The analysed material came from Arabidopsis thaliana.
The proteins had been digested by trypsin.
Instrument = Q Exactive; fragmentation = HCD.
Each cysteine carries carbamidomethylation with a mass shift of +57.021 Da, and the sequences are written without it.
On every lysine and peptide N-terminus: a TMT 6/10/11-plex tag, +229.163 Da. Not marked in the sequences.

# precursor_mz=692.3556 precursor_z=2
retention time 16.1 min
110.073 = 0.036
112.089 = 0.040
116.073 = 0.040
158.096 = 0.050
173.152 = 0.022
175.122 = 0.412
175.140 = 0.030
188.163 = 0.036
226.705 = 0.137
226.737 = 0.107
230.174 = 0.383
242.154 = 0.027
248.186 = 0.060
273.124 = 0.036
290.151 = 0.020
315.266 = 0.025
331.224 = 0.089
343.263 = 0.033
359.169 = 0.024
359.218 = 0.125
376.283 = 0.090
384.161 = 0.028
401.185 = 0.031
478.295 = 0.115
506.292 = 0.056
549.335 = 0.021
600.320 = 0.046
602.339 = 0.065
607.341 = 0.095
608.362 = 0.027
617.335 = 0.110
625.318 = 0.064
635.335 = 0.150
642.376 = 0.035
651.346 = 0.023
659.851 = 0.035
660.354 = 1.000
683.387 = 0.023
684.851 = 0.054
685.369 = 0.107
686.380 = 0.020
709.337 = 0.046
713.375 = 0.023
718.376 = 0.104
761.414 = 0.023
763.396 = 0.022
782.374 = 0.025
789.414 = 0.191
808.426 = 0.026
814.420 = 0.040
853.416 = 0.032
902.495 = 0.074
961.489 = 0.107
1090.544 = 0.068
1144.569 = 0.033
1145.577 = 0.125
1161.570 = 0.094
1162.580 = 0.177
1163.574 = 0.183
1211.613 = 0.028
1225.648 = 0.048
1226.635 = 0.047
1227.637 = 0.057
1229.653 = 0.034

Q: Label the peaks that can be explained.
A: 660.354 precursor-CH4SO^2+, 175.122 y1, 230.174 cleaved tag, 789.414 b5-CH4SO, 635.335 b3, 1145.577 b8-CH4SO, 359.218 b1, 478.295 a2, 685.369 y6-CH4SO, 961.489 y8-CH4SO, 718.376 b4-CH4SO, 607.341 a3, 331.224 a1, 902.495 b6-CH4SO, 602.339 y5, 506.292 b2, 158.096 y1-NH3, 112.089 Imm-R-NH3, 814.420 y7-CH4SO, 273.124 y2-NH3, 853.416 b5, 401.185 y3-NH3, 782.374 b4, 290.151 y2, 686.380 y6-CH4SO 13C

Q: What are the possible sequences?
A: EFEM(ox)ALQDR
Est. probability: 0.99